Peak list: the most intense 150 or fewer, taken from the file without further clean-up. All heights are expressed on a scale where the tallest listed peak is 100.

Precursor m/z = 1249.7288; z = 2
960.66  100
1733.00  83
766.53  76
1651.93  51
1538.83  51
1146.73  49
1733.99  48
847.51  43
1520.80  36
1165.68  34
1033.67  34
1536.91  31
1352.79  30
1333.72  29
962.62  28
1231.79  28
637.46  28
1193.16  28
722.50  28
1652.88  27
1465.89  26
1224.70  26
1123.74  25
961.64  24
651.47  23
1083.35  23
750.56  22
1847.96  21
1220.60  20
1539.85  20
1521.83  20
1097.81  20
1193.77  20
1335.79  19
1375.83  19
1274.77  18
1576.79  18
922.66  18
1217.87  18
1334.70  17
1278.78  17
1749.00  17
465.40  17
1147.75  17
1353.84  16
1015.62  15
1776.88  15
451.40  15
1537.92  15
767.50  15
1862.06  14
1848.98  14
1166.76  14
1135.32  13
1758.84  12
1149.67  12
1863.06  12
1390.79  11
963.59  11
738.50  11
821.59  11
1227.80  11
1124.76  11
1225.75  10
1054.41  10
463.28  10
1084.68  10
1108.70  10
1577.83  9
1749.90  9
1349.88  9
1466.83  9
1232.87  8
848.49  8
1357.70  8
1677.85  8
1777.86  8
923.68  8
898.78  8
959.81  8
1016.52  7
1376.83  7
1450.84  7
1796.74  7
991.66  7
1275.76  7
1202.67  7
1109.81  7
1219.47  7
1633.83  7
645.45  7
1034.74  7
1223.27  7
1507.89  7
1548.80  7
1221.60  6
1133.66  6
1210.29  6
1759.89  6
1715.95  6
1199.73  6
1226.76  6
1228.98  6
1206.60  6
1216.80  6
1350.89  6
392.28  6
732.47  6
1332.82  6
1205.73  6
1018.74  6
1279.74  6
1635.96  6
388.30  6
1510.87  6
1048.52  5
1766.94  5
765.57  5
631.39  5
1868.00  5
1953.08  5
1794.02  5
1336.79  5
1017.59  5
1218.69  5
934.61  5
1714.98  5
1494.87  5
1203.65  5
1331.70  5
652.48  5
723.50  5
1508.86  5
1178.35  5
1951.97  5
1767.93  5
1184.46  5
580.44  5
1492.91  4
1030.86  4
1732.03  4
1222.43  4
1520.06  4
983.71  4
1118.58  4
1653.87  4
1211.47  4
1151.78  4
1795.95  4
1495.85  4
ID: [Acetyl]-AGYK[TMTpro]PVAIQTYPILGEK[TMTpro], probability 98%
Chemical formula: C105[13C]14H190N22[15N]4O31
Calculated monoisotopic mass: 2497.4441 Da
Mass error: -0.4 ppm
Intensity explained: 52%
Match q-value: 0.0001
Species: Homo sapiens
Residues the ladder does not order: G2-Y3, P5-V6, P12-I13
Labelled peaks:
451.40	y1
580.44	y2
637.46	y3
732.47	y4-H2O
738.50	a4
750.56	y4
766.53	b4
767.50	b4 isotope
934.61	a6
960.66	y6
961.64	y6 isotope
962.62	b6
963.59	b6 isotope
1015.62	b7-H2O
1033.67	b7
1034.74	b7 isotope
1083.35	y14^2+
1123.74	y7
1124.76	y7 isotope
1146.73	b8
1147.75	b8 isotope
1193.16	y16^2+
1224.70	y8
1225.75	y8 isotope
1274.77	b9
1275.76	b9 isotope
1335.79	y9-NH3
1336.79	y9-NH3 isotope
1352.79	y9
1353.84	y9 isotope
1375.83	b10
1376.83	b10 isotope
1465.89	y10
1466.83	y10 isotope
1510.87	a11
1520.80	b11-H2O
1536.91	y11
1537.92	y11 isotope
1538.83	b11
1539.85	b11 isotope
1714.98	y13-H2O
1715.95	y13-NH3
1732.03	b13-NH3
1733.00	y13
1733.99	y13 isotope
1749.00	b13
1749.90	b13 isotope
1862.06	b14
1863.06	b14 isotope

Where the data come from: Sample: Homo sapiens. Digested with trypsin. Data were collected with CID fragmentation on Orbitrap Fusion Lumos. Fragment tolerance: 0.5 m/z.